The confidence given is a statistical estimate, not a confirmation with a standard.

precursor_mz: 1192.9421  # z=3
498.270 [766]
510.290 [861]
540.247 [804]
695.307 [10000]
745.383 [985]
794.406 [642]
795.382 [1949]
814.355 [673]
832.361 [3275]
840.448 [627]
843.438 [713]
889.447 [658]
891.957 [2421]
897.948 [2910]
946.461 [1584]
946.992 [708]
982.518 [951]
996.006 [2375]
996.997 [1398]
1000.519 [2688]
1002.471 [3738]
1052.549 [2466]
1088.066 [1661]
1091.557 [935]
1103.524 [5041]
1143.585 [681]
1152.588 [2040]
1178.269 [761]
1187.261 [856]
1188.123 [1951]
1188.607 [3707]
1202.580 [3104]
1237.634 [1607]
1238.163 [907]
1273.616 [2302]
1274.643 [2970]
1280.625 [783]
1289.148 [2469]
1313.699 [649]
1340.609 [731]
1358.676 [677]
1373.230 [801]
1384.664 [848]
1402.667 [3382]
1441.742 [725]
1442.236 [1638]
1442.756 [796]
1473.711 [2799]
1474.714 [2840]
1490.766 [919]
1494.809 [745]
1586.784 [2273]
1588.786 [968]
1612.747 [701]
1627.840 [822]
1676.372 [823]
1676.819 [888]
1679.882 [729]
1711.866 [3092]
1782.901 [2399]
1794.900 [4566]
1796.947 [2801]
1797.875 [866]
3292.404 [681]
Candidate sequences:
#1 FSAPLFLSHPHFLNADPVLAEAVTGLHPNQEAH - 0.90
Chemical formula: C165H242N44O46 | Calculated monoisotopic mass: 3575.7950 Da | Precursor mass error: +2.7 ppm | Share of listed intensity explained: 73% | Bonds covered: 14 of 32 | Protein: Scavenger receptor class B member 1 (SCARB1, Q8WTV0) | Measured neutral mass: 3575.804 Da
What each peak is: y6 (695.307), y7 (832.361), y9 (1002.471), y10 (1103.524), y11 (1202.580), y12 (1273.616), y13 (1402.667), y14 (1473.711), y15 (1586.784), y16^2 (843.438), y17 (1782.901), y17^2 (891.957), y24^2 (1289.148), b9 (1000.519), b13 (1494.809), b15 (1679.882), b15^2 (840.448), b16 (1794.900), b16^2 (897.948), b17^2 (946.461), b18^2 (996.006), b19^2 (1052.549), b20^2 (1088.066), b21^2 (1152.588), b22^2 (1188.123), b23^2 (1237.634), b26^2 (1373.230), b27^2 (1441.742), y7-H2O (814.355), y13-H2O (1384.664), y24-NH3^2 (1280.625), y30-NH3^2 (1627.840), b5-H2O (498.270), b9-H2O (982.518), b16-NH3^2 (889.447), b21-H2O^2 (1143.585), parent-NH3^3 (1187.261), int. PVLAE (510.290), b27^2 isotope (1442.236), y14 isotope (1474.714)

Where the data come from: Sample source (organism): Homo sapiens. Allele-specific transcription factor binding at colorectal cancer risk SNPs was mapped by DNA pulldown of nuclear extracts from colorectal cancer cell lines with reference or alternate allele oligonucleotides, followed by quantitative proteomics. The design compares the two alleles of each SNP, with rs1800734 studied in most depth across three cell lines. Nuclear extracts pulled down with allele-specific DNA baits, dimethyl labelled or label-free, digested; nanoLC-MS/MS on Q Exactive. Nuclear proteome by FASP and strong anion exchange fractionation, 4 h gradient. Fragmentation was carried out by HCD.